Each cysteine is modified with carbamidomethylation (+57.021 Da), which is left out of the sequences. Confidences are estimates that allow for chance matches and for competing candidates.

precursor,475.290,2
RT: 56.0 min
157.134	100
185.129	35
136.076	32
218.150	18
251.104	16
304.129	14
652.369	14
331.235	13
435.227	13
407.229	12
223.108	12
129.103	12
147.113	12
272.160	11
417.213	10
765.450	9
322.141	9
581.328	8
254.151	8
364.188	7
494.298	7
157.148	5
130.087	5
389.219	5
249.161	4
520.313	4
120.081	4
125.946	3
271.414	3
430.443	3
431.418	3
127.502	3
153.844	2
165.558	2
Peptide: AILASYIAK (prob. 99%)
Modifications: none; Intensity explained: 84%; Stretches of unproven order: A1-I2
Peak annotations: 129.103 (y1-H2O+), 130.087 (y1-NH3+), 136.076 (immonium Y), 147.113 (y1+), 157.134 (a2+), 185.129 (b2+), 218.150 (y2+), 223.108 (int(SY-CO)), 251.104 (int(SY)), 254.151 (int(LAS-H2O)), 272.160 (int(LAS)), 304.129 (int(ASY-H2O)), 322.141 (int(ASY)), 331.235 (y3+), 364.188 (int(SYI)), 435.227 (int(LASY)), 494.298 (y4+), 581.328 (y5+), 652.369 (y6+), 765.450 (y7+)

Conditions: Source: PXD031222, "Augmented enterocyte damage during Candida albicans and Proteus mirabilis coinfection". The study's record names Candida albicans and Proteus mirabilis HI4320. Experimental condition: strain: HI4320; medium: KBM cell culture medium; treatment: none (unconditioned medium); time: 5 h. The peptides come from proteins digested with trypsin. Measurements were performed with Q Exactive HF as the instrument.